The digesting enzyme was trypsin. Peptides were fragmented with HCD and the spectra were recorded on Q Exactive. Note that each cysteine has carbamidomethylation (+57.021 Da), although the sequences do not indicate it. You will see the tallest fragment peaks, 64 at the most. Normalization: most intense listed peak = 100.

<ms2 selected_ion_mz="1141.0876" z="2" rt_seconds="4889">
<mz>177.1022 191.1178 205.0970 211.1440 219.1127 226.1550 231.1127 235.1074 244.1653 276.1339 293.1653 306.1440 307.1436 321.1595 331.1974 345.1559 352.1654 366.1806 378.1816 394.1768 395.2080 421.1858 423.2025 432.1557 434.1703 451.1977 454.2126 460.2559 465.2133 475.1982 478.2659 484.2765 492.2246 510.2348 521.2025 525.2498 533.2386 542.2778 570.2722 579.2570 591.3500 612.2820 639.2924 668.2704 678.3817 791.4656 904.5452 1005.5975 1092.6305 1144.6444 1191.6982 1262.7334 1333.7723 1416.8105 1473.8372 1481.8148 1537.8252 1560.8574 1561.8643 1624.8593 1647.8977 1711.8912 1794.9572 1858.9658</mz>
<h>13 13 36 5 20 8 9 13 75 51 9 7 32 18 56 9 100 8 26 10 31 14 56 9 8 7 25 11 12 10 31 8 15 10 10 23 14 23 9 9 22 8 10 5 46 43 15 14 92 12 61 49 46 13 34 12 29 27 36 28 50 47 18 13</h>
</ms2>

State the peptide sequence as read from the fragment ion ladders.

At charge 2+, a precursor m/z of 1141.0876 gives a neutral mass of 2280.161 Da.

Stepping through the y ions from the C-terminus, beginning from water plus a proton (19.018):
y2 244.1653: +225.1475 = maybe K + P; order not shown
y3 331.1974: +87.0321 = S
y4 478.2659: +147.0685 = F
y5 591.3500: +113.0841 = L/I
y6 678.3817: +87.0317 = S
y7 791.4656: +113.0839 = L/I
y8 904.5452: +113.0796 = L/I
y9 1005.5975: +101.0523 = T
y10 1092.6305: +87.0330 = S
y11 1191.6982: +99.0677 = V
y12 1262.7334: +71.0352 = A
y13 1333.7723: +71.0389 = A
y15 1537.8252: +204.0529 = maybe G + M(+15.99); order not shown
y16 1624.8593: +87.0341 = S
y17 1711.8912: +87.0319 = S
y18 1858.9658: +147.0746 = F
What remains between the final y ion and the whole peptide (MH+)? 422.20 = a stretch that the mass alone does not identify

Starting from a proton (1.007), the b series reads from the N-terminus:
b2 205.0970: +204.0897 = maybe F + G; order not shown
b3 352.1654: +147.0684 = F
b4 423.2025: +71.0371 = A
b5 570.2722: +147.0697 = F

Putting the steps together: {204.0897}FAFSS{204.0529}AAVSTLLSLFS{225.1475}. This is not a full sequence. Mass does not tell L from I, so L stands for either.

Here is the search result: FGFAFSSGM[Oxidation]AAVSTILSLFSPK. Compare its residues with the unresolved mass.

FG weighs 204.090, for the gap of 204.0897.
GM[Oxidation] weighs 204.057, for the gap of 204.0529.
PK weighs 225.148, for the gap of 225.1475.
Total: 2280.150 Da calculated, 2280.161 Da from the precursor.

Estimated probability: 0.99
Marked peaks: 177.1022 [a2]; 191.1178 [int(FA-CO)]; 205.0970 [b2]; 219.1127 [int(FA)]; 226.1550 [y2-H2O]; 235.1074 [int(FS)]; 244.1653 [y2]; 276.1339 [int(GFA)]; 306.1440 [int(AFS)]; 331.1974 [y3]; 352.1654 [b3]; 366.1806 [int(FAF)]; 395.2080 [a4]; 423.2025 [b4]; 460.2559 [y4-H2O]; 478.2659 [y4]; 542.2778 [a5]; 570.2722 [b5]; 591.3500 [y5]; 639.2924 [b6-H2O]; 678.3817 [y6]; 791.4656 [y7]; 904.5452 [y8]; 1005.5975 [y9]; 1092.6305 [y10]; 1191.6982 [y11]; 1262.7334 [y12]; 1333.7723 [y13]; 1416.8105 [y14-CH4SO]; 1473.8372 [y15-CH4SO]; 1537.8252 [y15]; 1560.8574 [y16-CH4SO]; 1561.8643 [y16-CH4SO isotope]; 1624.8593 [y16]; 1647.8977 [y17-CH4SO]; 1711.8912 [y17]; 1794.9572 [y18-CH4SO]; 1858.9658 [y18]